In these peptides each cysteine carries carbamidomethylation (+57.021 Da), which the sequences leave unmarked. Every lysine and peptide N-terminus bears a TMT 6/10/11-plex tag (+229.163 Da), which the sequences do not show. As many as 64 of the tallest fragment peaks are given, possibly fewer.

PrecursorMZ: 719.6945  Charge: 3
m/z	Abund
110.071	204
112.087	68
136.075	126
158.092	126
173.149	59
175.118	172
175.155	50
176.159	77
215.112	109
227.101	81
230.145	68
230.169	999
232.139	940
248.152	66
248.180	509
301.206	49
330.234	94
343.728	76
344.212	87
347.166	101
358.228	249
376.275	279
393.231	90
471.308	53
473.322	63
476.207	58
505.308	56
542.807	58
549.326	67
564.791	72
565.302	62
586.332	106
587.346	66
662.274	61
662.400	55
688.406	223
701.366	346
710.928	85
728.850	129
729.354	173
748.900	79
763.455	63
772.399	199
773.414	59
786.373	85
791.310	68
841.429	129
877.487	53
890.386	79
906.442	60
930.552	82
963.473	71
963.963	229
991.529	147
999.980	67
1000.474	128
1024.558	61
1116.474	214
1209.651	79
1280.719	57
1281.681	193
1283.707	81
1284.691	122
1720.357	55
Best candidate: QLDDAIRPEVEGEEDGR (99%)
Modified residues: only the fixed ones | Elemental formula: C86[13C]4H146N25[15N]O35 | Theoretical neutral mass: 2156.0548 Da | Precursor error: +3.2 ppm | Explained intensity: 53% | Bonds covered: 13 of 16 | Source protein: Aspartate--tRNA ligase, cytoplasmic (Dars1, Q922B2) | Protein positions: 155-171 | Specificity: one end was not made by the enzyme
Labelled peaks: 112.087 (Imm-R-NH3), 158.092 (y1-NH3), 175.118 (y1), 215.112 (y2-NH3), 230.169 (cleaved tag), 232.139 (y2), 330.234 (a1), 347.166 (y3), 358.228 (b1), 471.308 (b2), 476.207 (y4), 586.332 (b3), 662.274 (y6), 701.366 (b4), 728.850 (y13++), 729.354 (y13++ iso1), 772.399 (b5), 786.373 (y14++), 791.310 (y7), 841.429 (b13++), 890.386 (y8), 963.473 (b15++), 1024.558 (b7-NH3), 1116.474 (y10)

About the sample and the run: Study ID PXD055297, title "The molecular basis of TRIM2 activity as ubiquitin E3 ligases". Species in the dataset: Homo sapiens and Mus musculus. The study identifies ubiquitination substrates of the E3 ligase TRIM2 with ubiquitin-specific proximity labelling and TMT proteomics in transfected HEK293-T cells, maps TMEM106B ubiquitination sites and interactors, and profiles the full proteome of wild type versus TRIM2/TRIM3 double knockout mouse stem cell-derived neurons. Sample details: method: TMT isobaric labelling, high pH reversed-phase fractionation, nanoLC-MS/MS DDA; fraction: fraction 3. Digested with trypsin. Peptides were fragmented with HCD.